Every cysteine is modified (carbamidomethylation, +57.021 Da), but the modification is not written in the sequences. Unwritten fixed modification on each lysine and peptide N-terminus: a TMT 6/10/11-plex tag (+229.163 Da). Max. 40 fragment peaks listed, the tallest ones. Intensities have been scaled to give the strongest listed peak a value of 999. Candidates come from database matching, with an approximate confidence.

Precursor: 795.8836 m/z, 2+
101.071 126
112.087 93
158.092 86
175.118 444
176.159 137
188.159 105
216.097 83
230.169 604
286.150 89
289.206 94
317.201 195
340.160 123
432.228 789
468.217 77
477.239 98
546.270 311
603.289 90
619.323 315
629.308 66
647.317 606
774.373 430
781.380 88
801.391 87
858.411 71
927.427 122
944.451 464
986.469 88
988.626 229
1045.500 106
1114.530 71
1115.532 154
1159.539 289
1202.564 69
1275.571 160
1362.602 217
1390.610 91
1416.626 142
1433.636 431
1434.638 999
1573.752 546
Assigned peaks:
mz,ion
175.118,y1 +R
477.239,y4 +SSQ
944.451,y9
1045.500,y10 +T
1159.539,y11 +N
317.201,b1 +S
432.228,b2 +D
546.270,b3 +N
647.317,b4 +T
801.391,b6 +PG
858.411,b7 +G
986.469,b8 +Q
1114.530,b9 +Q
158.092,y1-NH3
286.150,y2-NH3
927.427,y9-NH3
629.308,b4-H2O
289.206,a1
619.323,a4
216.097,NT internal
340.160,PGGQ internal
468.217,PGGQQ internal
101.071,imm Q
112.087,imm R-NH3
230.169,whole tag
Proposed peptides: {"SDNTPGGQQSSQR": 0.99}
Elemental formula: C59[13C]4H104N21[15N]O26; Monoisotopic mass: 1589.7597 Da; Intensity explained: 59%; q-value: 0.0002; Source protein: small monomeric GTPase (NEMVEDRAFT_v1g158216, A7RG79); Residues: 185-197; Taxon: Nematostella vectensis; Residues whose order the peaks leave open: P5-G6, S10-Q12

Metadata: Sample origin: Nematostella vectensis. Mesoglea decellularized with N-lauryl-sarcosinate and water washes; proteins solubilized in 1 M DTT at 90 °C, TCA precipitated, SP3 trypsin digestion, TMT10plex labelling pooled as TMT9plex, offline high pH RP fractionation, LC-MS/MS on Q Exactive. Sample details: material: decellularized mesoglea (extracellular matrix). Enzymatic digestion was performed using trypsin. Tandem mass spectra were obtained on Q Exactive.